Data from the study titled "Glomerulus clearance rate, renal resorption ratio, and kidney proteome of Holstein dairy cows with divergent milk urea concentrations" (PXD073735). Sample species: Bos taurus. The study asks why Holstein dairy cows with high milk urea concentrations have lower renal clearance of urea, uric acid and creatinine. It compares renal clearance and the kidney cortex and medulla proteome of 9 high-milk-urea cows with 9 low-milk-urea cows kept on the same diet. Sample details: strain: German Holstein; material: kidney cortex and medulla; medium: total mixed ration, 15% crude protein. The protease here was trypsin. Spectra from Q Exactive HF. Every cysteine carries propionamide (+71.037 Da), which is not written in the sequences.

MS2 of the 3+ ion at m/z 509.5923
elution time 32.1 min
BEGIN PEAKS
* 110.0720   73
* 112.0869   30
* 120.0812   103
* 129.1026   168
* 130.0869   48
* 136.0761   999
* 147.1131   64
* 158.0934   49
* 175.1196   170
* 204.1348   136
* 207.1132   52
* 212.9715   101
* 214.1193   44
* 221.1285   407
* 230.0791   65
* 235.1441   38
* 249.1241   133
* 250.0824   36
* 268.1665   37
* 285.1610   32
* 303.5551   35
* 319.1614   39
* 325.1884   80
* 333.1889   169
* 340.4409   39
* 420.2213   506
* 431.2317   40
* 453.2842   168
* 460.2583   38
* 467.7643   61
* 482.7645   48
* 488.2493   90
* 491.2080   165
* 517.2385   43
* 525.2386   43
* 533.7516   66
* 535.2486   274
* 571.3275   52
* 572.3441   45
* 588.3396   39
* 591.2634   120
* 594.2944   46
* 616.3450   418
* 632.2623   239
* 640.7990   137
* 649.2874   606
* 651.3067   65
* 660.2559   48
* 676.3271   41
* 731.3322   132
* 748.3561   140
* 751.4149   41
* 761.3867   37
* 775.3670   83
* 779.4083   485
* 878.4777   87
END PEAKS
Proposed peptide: KGPGLYYVNDSGTR
Reliability: confident, 99%
Mods: none; Chemical formula: C67H103N19O22; Theoretical neutral mass: 1525.7525 Da; Error: +1.7 ppm; Share of listed intensity explained: 66%; Cleavages seen: 9 of 13; Protein: Proteasome subunit beta type-8 (A0A7T0IG86); Neutral mass: 1525.755 Da; Order not fixed by the main ion series: K1-G4, G12-T13
Ion assignments:
175.1196 → y1
333.1889 → y3
420.2213 → y4
535.2486 → y5
649.2874 → y6
748.3561 → y7
594.2944 → y10 2+
453.2842 → b5
616.3450 → b6
779.4083 → b7
878.4777 → b8
158.0934 → y1-NH3
517.2385 → y5-H2O
632.2623 → y6-NH3
731.3322 → y7-NH3
431.2317 → b8-NH3 2+
488.2493 → b9-NH3 2+
751.4149 → a7
214.1193 → int. VN
230.0791 → int. ND
268.1665 → int. PGL
325.1884 → int. GPGL
112.0869 → immonium R-NH3
136.0761 → immonium Y